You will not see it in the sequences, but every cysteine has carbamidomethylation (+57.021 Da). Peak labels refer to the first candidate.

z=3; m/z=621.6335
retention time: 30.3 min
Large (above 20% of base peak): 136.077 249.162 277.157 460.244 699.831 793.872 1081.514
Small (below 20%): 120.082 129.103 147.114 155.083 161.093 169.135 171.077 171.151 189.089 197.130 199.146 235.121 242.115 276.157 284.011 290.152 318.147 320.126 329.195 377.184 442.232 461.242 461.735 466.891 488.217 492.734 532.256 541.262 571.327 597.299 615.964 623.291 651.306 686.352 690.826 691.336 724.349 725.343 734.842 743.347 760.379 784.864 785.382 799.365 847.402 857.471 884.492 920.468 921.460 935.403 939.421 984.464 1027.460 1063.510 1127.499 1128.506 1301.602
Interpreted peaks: y1 +K at 147.114 | y2 +E at 276.157 | y4 +PS at 460.244 | y5 +H at 597.299 | y7 +SY at 847.402 | y8 +H at 984.464 | y8^2 at 492.734 | y9 +P at 1081.514 | y9^2 at 541.262 | y11 +GY at 1301.602 | y11^2 at 651.306 | y12^2 +P at 699.831 | y13^2 +S at 743.347 | y14^2 +T at 793.872 | b2 +YL at 277.157 | y1-18 at 129.103 | y4-18 at 442.232 | y5-18^2 at 290.152 | y9-18 at 1063.510 | y9-18^2 at 532.256 | y12-18^2 at 690.826 | y13-17^2 at 734.842 | y14-18^2 at 784.864 | a2 at 249.162 | p-17^3 at 615.964 | int. PG at 155.083 | int. TS-28 at 161.093 | int. TS-18 at 171.077 | int. TS at 189.089 | int. PH at 235.121 | int. SPG at 242.115 | int. PGY at 318.147 | immonium Y at 136.077
Putative peptide: YLTSPGYPHSYHPSEK
Assignment confidence: near certain, 99%
Other possibilities: none
PTMs: none; Elemental formula: C86H119N21O26; Monoisotopic mass: 1861.8635 Da; Organism: Homo sapiens; Order not fixed by the main ion series: Y1-L2, G6-Y7, S10-Y11, P13-S14

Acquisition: The sample analysed here came from Homo sapiens. Method used for fragmentation: HCD.